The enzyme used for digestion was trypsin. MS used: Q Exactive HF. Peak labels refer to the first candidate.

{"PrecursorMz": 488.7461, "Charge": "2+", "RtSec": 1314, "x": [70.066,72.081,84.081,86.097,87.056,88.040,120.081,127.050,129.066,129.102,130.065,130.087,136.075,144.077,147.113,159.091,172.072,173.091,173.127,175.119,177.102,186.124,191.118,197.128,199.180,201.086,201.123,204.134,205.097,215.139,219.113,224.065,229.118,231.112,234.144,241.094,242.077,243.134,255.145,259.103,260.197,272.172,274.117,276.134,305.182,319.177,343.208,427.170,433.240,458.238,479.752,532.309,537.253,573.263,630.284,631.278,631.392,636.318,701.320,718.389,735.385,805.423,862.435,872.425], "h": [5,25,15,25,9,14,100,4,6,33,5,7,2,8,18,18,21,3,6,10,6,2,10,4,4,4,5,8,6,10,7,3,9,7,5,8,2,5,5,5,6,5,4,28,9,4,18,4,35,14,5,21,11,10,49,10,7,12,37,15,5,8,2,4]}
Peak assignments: 147.113 = y1 | 204.134 = y2 | 305.182 = y3 | 433.240 = y5 | 532.309 = y6 | 718.389 = y7 | 805.423 = y8 | 862.435 = y9 | 172.072 = b2 | 259.103 = b3 | 129.102 = y1-H2O | 130.087 = y1-NH3 | 186.124 = y2-H2O | 241.094 = b3-H2O | 242.077 = b3-NH3 | 427.170 = b4-H2O | 87.056 = a1 | 144.077 = a2 | 72.081 = Imm-V | 84.081 = Imm-K-NH3 | 159.091 = Imm-W
Peptide call: NGSWVGATGK
Certainty: firm
Mods: none
Chemical formula: C42H65N13O14
Precursor mass error: +0.3 ppm
Intensity explained: 35%
Bond coverage: 8 of 9
Neutral mass: 975.478 Da
Residues whose order the peaks leave open: G6-A7